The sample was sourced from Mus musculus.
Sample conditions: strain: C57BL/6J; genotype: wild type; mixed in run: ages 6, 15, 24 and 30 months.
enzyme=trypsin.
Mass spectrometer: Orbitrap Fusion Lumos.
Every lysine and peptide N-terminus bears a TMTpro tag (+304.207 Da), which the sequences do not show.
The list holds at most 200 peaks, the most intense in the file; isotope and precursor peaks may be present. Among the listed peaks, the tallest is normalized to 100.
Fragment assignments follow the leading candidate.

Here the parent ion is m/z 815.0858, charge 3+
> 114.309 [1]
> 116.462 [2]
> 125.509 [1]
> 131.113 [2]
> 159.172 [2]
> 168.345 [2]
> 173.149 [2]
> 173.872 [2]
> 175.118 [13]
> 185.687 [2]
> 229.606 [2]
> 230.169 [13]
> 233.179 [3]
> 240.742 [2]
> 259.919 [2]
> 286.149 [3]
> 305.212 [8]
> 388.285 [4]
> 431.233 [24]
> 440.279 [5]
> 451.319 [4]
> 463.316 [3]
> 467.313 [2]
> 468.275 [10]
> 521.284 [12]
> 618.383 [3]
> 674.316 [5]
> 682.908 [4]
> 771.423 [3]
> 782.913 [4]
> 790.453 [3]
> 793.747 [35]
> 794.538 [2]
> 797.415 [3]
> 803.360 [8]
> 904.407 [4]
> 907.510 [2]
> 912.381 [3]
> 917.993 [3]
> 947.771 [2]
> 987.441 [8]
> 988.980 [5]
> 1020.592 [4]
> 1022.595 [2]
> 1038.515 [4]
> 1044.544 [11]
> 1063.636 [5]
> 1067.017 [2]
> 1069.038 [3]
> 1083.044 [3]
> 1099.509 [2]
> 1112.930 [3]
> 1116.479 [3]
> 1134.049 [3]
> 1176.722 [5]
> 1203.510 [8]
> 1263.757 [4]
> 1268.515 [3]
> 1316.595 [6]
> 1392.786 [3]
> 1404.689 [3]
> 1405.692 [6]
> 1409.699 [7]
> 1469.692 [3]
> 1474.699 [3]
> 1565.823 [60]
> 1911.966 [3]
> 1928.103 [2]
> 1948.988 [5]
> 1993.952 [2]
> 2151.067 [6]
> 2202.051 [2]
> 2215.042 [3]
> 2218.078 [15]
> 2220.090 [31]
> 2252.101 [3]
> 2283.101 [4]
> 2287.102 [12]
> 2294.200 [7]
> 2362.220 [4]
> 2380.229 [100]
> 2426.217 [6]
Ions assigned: 793.747 (parent-CH4SO+++), 431.233 (y3+), 175.118 (y1+), 468.275 (b1+), 803.360 (y6+), 305.212 (intact tag), 1203.510 (y10-CH4SO+), 987.441 (y8-CH4SO+), 1316.595 (y11-CH4SO+), 674.316 (y5+), 440.279 (a1+), 1176.722 (b4+), 1063.636 (b3+), 904.407 (y7+), 1263.757 (b5+), 1392.786 (b6+), 2252.101 (b13-NH3+), 286.149 (y2-NH3+), 1116.479 (y9-CH4SO+), 1911.966 (y13-CH4SO+)
Match: YYKLSEM(ox)TEQDQQR (firm)
Matched intensity: 28%
Bond coverage: 10 of 13
Protein match: Creatine kinase S-type, mitochondrial (Ckmt2, Q6P8J7)
Protein's organism: Mus musculus
Observed mass: 2442.236 Da
Residues the ladder does not order: Y2-K3, Q10-D11